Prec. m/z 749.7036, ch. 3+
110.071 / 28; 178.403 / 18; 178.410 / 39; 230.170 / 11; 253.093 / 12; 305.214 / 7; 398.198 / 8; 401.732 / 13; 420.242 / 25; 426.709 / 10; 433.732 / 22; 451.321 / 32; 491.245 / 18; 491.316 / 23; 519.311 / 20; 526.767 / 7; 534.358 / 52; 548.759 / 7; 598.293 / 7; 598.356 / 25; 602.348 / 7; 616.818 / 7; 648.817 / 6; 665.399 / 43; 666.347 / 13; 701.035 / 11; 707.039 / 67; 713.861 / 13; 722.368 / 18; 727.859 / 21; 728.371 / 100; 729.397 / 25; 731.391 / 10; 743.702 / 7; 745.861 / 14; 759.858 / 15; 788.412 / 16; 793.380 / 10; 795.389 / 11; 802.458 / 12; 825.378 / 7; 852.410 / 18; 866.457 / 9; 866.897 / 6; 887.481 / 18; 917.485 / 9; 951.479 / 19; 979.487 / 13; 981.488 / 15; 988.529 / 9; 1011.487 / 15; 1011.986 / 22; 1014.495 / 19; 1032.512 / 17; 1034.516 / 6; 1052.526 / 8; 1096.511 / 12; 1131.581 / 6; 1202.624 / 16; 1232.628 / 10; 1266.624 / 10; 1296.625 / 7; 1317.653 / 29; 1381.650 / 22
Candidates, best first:
1) (tmtpro)-DVM(ox)EGVTVDDHMM(ox)K(tmtpro), probability 99%
Precursor mass error: +0.5 ppm; From protein: DBIRD complex subunit ZNF326 (ZNF326, Q5BKZ1); Residues: 388-401
Fragment annotation: immonium H = 110.071; cleaved tag = 305.214; y4-CH4SO++ = 401.732; b1+ = 420.242; y4++ = 433.732; y1+ = 451.321; y5++ = 491.245; a2+ = 491.316; b2+ = 519.311; y2-CH4SO+ = 534.358; y6++ = 548.759; y7++ = 598.293; y2+ = 598.356; b3-CH4SO+ = 602.348; y8-CH4SO++ = 616.818; y8++ = 648.817; y3-CH4SO+ = 665.399; b3+ = 666.347; parent-CH4SO+++ = 728.371; y3+ = 729.397; b4-CH4SO+ = 731.391; parent-H2O+++ = 743.702; b11++ = 759.858; b5-CH4SO+ = 788.412; b4+ = 795.389; y4-CH4SO+ = 802.458; b12++ = 825.378; b5+ = 852.410; y4+ = 866.457; b6-CH4SO+ = 887.481; y5-CH4SO+ = 917.485; b6+ = 951.479; y5+ = 981.488; b7-CH4SO+ = 988.529; y6-CH4SO+ = 1032.512; b7-H2O+ = 1034.516; b7+ = 1052.526; y6+ = 1096.511; y7-CH4SO+ = 1131.581; b9-CH4SO+ = 1202.624; y8-CH4SO+ = 1232.628; b9+ = 1266.624; y8+ = 1296.625; b10-CH4SO+ = 1317.653; b10+ = 1381.650

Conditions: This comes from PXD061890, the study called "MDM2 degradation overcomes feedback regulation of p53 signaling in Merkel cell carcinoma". The sample under study is from Homo sapiens. Enzymatic digestion was performed using trypsin. Acquisition details: instrument Orbitrap Fusion Lumos, fragmentation HCD.